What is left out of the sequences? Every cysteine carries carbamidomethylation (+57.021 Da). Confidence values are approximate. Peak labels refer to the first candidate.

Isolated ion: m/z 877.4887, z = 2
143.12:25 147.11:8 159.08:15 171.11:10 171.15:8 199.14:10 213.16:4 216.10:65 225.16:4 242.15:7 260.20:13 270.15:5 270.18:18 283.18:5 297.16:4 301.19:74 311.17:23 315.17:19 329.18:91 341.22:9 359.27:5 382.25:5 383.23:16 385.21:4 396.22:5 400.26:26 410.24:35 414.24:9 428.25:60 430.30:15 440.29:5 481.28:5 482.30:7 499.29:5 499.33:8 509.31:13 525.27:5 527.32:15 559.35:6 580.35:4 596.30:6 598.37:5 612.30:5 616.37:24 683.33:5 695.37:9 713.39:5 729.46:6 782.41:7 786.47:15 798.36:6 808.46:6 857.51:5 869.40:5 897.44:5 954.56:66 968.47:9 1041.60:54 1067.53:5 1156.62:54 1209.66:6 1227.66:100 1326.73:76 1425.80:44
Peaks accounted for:
| m/z | ion |
|---|---|
| 143.12 | internal-GI-CO |
| 147.11 | y1 |
| 159.08 | b2 |
| 171.11 | internal-GI |
| 171.15 | internal-VV-CO |
| 199.14 | internal-VV |
| 213.16 | internal-IV |
| 216.10 | b3 |
| 242.15 | internal-AGI |
| 260.20 | y2 |
| 270.18 | internal-GIV |
| 301.19 | a4 |
| 311.17 | b4-H2O |
| 329.18 | b4 |
| 341.22 | internal-AGIV |
| 359.27 | y3 |
| 385.21 | internal-VVAD |
| 396.22 | internal-PAGLG |
| 400.26 | a5 |
| 410.24 | b5-H2O |
| 428.25 | b5 |
| 430.30 | y4 |
| 499.33 | a6 |
| 509.31 | b6-H2O |
| 525.27 | internal-PAGLGE |
| 527.32 | b6 |
| 559.35 | y5 |
| 580.35 | b7-H2O |
| 616.37 | y6 |
| 695.37 | b8-H2O |
| 713.39 | b8 |
| 782.41 | b9-H2O |
| 786.47 | y8 |
| 857.51 | y9 |
| 954.56 | y10 |
| 1041.60 | y11 |
| 1156.62 | y12 |
| 1209.66 | y13-H2O |
| 1227.66 | y13 |
| 1326.73 | y14 |
| 1425.80 | y15 |
Possible peptides:
  SAGIVVADSPAGLGEAVLK (0.99)
Chemical formula: C77H132N20O26; Error: +0.4 ppm; Bond coverage: 16 of 18; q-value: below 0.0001; Taxon: Paracoccus denitrificans; Precursor neutral mass: 1752.963 Da

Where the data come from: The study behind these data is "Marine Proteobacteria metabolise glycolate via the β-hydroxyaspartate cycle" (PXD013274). Organism(s): Paracoccus denitrificans PD1222. The sample: strain: PD1222; material: cells; time: mid-exponential phase; extract: SDS lysate, tryptic peptides (SP3). Protease for the digest: trypsin. The measurements were made on Q Exactive.